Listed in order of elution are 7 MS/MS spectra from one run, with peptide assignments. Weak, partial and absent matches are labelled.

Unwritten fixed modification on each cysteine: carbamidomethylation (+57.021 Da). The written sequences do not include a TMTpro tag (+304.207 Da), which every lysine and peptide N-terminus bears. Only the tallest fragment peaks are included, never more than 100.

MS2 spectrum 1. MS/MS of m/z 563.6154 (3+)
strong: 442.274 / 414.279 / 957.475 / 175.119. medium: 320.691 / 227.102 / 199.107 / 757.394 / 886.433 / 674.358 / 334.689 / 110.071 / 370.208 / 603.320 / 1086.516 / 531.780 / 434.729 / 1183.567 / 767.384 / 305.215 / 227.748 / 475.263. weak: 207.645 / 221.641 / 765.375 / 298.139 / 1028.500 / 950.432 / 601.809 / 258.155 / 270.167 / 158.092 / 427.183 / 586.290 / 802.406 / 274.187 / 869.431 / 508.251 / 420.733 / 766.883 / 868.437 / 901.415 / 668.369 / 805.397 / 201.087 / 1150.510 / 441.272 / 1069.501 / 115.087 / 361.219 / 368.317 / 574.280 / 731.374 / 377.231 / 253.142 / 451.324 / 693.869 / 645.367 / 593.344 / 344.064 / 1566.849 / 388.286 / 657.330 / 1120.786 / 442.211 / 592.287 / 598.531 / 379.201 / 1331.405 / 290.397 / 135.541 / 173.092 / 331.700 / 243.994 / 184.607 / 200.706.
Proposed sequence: HPEAEM[+15.9949]AQNSVR
Match confidence: 99%
PTMs: oxidation on M6
Calculated mass: 1687.8273 Da
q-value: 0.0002
Source protein: Junction plakoglobin (JUP, P14923)
Matched peaks:
110.071 imm H
158.092 y1-NH3
173.092 int(EA-CO)
175.119 y1
199.107 int(PE-CO)
201.087 int(EA)
221.641 b1++
227.102 int(PE)
270.167 b2++
274.187 y2
298.139 int(PEA)
305.215 tag ion
334.689 b3++
361.219 y3
370.208 b4++
414.279 a1
427.183 int(PEAE)
434.729 b5++
442.274 b1
475.263 y4
508.251 b6++
586.290 y5-NH3
603.320 y5
657.330 y6-NH3
668.369 b3
674.358 y6
757.394 y7-CH4SO
868.437 b5
886.433 y8-CH4SO
950.432 y8
957.475 y9-CH4SO
1086.516 b7
1150.510 y10
1183.567 y11-CH4SO

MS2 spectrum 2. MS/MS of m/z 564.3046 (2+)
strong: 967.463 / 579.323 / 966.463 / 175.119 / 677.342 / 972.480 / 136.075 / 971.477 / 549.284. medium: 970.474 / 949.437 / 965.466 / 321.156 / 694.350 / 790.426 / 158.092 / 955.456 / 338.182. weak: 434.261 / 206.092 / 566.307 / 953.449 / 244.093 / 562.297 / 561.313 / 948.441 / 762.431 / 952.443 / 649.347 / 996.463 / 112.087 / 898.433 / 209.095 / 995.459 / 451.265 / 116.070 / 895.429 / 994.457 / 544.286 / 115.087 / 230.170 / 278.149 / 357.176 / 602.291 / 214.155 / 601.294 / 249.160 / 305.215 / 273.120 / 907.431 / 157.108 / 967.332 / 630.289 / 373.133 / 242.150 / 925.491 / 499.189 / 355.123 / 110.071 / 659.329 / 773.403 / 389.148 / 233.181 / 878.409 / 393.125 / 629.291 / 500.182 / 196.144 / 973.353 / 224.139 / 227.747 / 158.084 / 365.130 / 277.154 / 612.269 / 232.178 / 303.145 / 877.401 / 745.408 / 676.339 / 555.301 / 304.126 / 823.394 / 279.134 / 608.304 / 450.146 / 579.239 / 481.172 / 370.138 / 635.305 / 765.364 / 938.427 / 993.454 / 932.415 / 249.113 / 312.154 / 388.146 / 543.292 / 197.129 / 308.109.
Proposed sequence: EEGGLYR
Match confidence: 75%
Matched peaks:
112.087 imm R-NH3
136.075 imm Y
157.108 y1-H2O
158.092 y1-NH3
175.119 y1
244.093 int(EGG)
305.215 tag ion
321.156 y2-NH3
338.182 y2
357.176 int(EGGL)
434.261 b1
451.265 y3
555.301 precursor-H2O++
649.347 a4
659.329 b4-H2O
676.339 y6-H2O
677.342 b4
694.350 y6
762.431 a5
790.426 b5

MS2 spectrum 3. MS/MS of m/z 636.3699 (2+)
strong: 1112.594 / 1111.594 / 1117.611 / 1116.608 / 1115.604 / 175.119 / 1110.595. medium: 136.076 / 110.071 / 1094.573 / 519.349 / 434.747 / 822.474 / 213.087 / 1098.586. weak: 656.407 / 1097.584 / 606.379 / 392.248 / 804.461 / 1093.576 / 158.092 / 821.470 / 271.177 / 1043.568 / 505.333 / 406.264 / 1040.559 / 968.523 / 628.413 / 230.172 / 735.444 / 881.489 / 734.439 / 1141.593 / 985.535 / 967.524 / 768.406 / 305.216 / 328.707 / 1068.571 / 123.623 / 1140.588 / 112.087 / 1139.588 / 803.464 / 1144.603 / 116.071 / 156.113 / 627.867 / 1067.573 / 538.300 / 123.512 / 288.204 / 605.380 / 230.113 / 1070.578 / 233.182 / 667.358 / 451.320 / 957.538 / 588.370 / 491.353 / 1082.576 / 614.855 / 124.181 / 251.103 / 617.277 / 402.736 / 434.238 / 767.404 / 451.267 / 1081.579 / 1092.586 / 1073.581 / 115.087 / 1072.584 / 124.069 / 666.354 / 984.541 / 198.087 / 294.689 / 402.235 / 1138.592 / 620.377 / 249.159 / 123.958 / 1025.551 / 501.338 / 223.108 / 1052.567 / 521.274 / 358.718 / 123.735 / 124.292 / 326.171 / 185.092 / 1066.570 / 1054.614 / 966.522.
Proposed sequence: SLTQSYLR
Match confidence: 99%
PTMs: only the fixed ones
Calculated mass: 1270.7206 Da
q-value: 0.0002
Source protein: Nuclear pore complex protein Nup98-Nup96 (NUP98, P52948)
Matched peaks:
112.087 imm R-NH3
136.076 imm Y
158.092 y1-NH3
175.119 y1
271.177 y2-NH3
288.204 y2
305.216 tag ion
392.248 b1
434.238 y3-NH3
451.267 y3
505.333 b2
521.274 y4-NH3
538.300 y4
588.370 b3-H2O
606.379 b3
666.354 y5
734.439 b4
767.404 y6
803.464 b5-H2O
821.470 b5
966.522 b6-H2O
984.541 b6

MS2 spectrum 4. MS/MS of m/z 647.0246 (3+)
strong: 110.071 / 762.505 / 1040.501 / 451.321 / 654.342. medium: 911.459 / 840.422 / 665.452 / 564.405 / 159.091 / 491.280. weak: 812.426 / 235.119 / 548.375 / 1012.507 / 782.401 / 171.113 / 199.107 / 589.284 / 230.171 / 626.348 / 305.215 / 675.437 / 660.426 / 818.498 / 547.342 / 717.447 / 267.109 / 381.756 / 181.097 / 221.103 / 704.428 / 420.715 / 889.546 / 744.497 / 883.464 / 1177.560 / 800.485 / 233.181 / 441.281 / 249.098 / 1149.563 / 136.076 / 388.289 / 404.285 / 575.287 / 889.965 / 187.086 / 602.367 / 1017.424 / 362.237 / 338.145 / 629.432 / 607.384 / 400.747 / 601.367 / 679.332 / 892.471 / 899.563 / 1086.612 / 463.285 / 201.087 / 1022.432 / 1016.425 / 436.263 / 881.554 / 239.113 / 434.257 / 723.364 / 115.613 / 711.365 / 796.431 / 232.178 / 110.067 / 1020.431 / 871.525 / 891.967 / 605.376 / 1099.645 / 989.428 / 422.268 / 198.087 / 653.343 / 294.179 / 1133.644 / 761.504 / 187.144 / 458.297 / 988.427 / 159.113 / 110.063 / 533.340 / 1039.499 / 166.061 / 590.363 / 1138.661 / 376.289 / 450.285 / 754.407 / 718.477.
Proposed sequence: GEYWAEHPTIK
Match confidence: 99%
PTMs: only the fixed ones
Calculated mass: 1938.0496 Da
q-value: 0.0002
Source protein: Probable E3 ubiquitin-protein ligase HERC4 (HERC4, Q5GLZ8)
Matched peaks:
110.071 imm H
136.076 imm Y
159.091 imm W
171.113 int(PT-CO)
181.097 int(PT-H2O)
199.107 int(PT)
201.087 int(AE)
235.119 int(HP)
239.113 int(EH-CO)
249.098 int(EH-H2O)
267.109 int(EH)
305.215 tag ion
338.145 int(AEH)
362.237 b1
381.756 y4++
441.281 y5-H2O++
450.285 y5++
451.321 y1
463.285 a2
491.280 b2
564.405 y2
589.284 b7++
626.348 a3
654.342 b3
665.452 y3
679.332 b9-H2O++
744.497 y4-H2O
762.505 y4
812.426 a4
840.422 b4
881.554 y5-H2O
883.464 a5
899.563 y5
911.459 b5
1012.507 a6
1040.501 b6
1099.645 y7
1149.563 a7
1177.560 b7

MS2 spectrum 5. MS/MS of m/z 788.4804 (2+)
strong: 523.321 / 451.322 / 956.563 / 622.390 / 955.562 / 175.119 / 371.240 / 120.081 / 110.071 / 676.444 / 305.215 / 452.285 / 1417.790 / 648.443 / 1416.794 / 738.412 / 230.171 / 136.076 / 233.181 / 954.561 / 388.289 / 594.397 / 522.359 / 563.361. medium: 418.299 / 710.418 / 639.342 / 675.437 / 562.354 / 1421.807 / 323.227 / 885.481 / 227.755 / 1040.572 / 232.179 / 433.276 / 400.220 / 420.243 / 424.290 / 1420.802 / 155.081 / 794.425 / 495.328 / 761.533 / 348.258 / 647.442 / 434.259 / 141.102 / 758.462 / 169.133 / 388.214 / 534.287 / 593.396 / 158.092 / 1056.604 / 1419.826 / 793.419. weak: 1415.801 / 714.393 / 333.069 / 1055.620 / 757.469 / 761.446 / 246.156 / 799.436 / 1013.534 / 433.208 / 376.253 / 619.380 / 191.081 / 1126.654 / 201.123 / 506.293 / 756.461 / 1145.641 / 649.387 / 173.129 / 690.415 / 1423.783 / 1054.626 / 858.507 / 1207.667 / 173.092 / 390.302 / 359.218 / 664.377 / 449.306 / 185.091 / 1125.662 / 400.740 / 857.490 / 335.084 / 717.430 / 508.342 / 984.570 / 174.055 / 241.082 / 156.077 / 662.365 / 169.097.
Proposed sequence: FAVPTYAAK
Match confidence: 90%
PTMs: only the fixed ones
Calculated mass: 1574.9318 Da
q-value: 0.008
Source protein: Disintegrin and metalloproteinase domain-containing protein 9 (ADAM9, Q13443)
Matched peaks:
120.081 imm F
136.076 imm Y
305.215 tag ion
424.290 a1
433.208 int(PTYA)
451.322 y1
452.285 b1
495.328 a2
522.359 y2
523.321 b2
593.396 y3
594.397 a3
622.390 b3
756.461 y4
954.561 y6

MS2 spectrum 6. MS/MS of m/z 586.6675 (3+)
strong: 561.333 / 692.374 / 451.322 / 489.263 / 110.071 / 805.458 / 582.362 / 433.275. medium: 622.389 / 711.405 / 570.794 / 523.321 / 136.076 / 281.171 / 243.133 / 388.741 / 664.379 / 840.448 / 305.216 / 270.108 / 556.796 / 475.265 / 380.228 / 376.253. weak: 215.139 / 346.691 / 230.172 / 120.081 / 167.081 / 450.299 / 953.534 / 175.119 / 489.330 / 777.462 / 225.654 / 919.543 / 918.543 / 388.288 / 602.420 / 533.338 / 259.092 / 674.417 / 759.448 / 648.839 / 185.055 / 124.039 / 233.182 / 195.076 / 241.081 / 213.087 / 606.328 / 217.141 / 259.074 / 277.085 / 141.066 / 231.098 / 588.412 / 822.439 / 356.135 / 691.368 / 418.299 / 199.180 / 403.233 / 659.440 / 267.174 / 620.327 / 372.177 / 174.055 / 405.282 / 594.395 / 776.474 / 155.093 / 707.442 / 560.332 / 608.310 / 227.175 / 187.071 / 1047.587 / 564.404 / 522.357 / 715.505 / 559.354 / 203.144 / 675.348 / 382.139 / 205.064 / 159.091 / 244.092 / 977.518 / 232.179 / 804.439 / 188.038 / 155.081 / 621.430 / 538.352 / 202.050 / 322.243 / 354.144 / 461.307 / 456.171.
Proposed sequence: QQMILEEMK
Match confidence: 99%
PTMs: only the fixed ones
Calculated mass: 1756.9713 Da
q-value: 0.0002
Source protein: Bromodomain adjacent to zinc finger domain protein 2A (BAZ2A, Q9UIF9)
Matched peaks:
199.180 int(IL-CO)
215.139 int(LE-CO)
227.175 int(IL)
231.098 int(EE-CO)
241.081 int(EE-H2O)
243.133 int(LE)
259.092 int(EE)
305.216 tag ion
372.177 int(LEE)
405.282 a1
433.275 b1
451.322 y1
533.338 a2
561.333 b2
582.362 y2
664.379 a3
675.348 b3-NH3
692.374 b3
711.405 y3
777.462 a4
805.458 b4
822.439 y4-H2O
840.448 y4
918.543 b5
919.543 b5 isotope
953.534 y5
1047.587 b6

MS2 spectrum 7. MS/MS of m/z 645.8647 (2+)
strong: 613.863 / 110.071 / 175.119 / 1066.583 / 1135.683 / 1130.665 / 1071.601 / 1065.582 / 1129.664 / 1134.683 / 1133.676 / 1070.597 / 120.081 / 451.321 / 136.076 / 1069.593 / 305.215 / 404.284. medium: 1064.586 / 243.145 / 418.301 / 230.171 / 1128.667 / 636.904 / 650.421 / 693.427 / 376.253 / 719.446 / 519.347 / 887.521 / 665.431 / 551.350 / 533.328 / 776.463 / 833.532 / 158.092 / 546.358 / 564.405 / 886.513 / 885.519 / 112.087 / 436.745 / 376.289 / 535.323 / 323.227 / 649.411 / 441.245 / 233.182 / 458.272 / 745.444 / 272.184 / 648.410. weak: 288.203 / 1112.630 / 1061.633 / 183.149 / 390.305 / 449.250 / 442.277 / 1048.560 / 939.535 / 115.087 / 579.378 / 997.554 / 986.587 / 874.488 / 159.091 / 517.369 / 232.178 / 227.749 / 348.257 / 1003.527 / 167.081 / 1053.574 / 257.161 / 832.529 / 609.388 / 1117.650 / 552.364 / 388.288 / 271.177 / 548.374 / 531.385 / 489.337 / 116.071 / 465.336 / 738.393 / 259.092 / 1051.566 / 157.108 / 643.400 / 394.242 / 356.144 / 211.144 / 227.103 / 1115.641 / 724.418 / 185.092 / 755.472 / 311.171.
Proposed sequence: ALGFM[+15.9949]YIR
Match confidence: 90%
PTMs: oxidation on M5
Calculated mass: 1289.7127 Da
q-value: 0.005
Source protein: Pre-mRNA-splicing factor 38B (PRPF38B, Q5VTL8)
Matched peaks:
112.087 imm R-NH3
120.081 imm F
136.076 imm Y
157.108 y1-H2O
158.092 y1-NH3
175.119 y1
271.177 y2-NH3
288.203 y2
305.215 tag ion
348.257 a1
376.253 b1
489.337 b2
546.358 b3
613.863 precursor-CH4SO++
665.431 a4
693.427 b4
738.393 y6-CH4SO
776.463 b5-CH4SO
939.535 b6-CH4SO
1003.527 b6

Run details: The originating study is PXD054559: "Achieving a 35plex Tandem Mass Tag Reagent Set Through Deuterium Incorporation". The specimen is from Homo sapiens. The study extends TMTpro isobaric tagging to a 35-plex set by adding deuterium-containing reporter variants, normalising non-deuterated and deuterated channels as separate sub-plexes joined by a bridge channel. The approach was applied to compare protein expression between human cell lines and to a cysteine chemoproteomics experiment for compounds binding Pin1 cysteine-113. Conditions of this sample: material: cells. Digestion enzyme: trypsin. How were the ions fragmented? By HCD.